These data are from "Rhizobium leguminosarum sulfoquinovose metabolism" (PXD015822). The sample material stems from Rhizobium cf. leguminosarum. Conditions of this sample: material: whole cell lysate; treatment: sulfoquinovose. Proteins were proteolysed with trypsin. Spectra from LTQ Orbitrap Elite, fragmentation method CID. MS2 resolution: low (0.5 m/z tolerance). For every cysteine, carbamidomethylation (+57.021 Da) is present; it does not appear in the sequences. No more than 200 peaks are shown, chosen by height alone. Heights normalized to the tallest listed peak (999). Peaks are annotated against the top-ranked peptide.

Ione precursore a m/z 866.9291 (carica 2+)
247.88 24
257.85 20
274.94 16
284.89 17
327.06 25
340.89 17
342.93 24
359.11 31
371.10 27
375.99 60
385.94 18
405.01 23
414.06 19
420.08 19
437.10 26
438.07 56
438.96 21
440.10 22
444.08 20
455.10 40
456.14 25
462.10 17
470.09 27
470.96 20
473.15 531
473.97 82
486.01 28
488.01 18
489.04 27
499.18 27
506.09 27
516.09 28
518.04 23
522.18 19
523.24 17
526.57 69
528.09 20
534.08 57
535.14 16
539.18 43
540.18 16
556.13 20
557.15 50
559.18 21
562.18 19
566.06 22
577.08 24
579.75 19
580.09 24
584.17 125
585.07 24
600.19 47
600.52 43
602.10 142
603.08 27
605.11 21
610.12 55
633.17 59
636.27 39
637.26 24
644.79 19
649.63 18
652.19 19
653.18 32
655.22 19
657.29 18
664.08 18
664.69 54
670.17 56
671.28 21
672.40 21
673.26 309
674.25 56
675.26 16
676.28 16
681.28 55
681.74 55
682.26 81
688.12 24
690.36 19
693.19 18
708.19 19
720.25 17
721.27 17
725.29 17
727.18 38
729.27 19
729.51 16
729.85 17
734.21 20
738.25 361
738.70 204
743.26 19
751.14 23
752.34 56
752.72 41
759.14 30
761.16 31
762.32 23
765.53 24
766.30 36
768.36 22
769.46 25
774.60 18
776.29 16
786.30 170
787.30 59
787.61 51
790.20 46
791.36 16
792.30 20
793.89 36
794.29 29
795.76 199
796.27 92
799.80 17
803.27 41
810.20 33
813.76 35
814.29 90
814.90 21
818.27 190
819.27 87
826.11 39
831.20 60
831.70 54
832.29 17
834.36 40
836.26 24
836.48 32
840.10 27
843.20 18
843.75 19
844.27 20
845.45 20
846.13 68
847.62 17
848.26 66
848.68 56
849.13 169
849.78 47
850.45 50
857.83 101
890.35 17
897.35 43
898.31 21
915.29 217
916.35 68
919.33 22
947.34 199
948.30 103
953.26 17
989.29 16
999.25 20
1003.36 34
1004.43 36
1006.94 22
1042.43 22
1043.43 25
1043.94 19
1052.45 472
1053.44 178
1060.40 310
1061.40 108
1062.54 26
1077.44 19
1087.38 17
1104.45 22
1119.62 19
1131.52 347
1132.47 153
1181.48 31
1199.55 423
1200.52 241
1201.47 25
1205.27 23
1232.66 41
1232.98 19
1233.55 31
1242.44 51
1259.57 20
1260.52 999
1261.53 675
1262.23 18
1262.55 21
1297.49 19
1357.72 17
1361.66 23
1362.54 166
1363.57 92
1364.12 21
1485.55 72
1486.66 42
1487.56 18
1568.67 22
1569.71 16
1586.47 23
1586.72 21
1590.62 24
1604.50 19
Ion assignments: y4 (473.15); y5 +E (602.10); y6 +A (673.26); y7 +L (786.30); y8 +E (915.29); y9 +H (1052.45); y10 +F (1199.55); y11 +Y (1362.54); y11(2+) (682.26); y12(2+) +L (738.25); y13 +D (1590.62); y13(2+) (795.76); b4 (371.10); b5 +Y (534.08); b6 +F (681.28); b7 +H (818.27); b8 +E (947.34); b9 +L (1060.40); b10 +A (1131.52); b11 +E (1260.52); b13 +PQ (1485.55); b14 +T (1586.72); y3-NH3 (359.11); y5-H2O (584.17); y7-H2O (768.36); y8-H2O (897.35); y10-H2O (1181.48); b5-H2O (516.09); b9-H2O (1042.43); b11-H2O (1242.44); b14-H2O (1568.67); a6 (653.18); parent-H2O(2+) (857.83); y4 M+1 (473.97); b5 M+1 (535.14); y5-H2O M+1 (585.07); y5 M+1 (603.08); y6 M+1 (674.25); y7 M+1 (787.30); b7 M+1 (819.27); y8 M+1 (916.35); b8 M+1 (948.30); y9 M+1 (1053.44); b9 M+1 (1061.40); b10 M+1 (1132.47); y10 M+1 (1200.52); b11 M+1 (1261.53); y11 M+1 (1363.57); b13 M+1 (1486.66)
Candidate peptides:
* AADLYFHELAEPQTK 99%
Modified residues: none
Chemical formula: C79H117N19O25
Theoretical neutral mass: 1731.8468 Da
Intensity explained: 63%
Backbone bonds with an ion: 12 of 14
Neutral mass: 1731.844 Da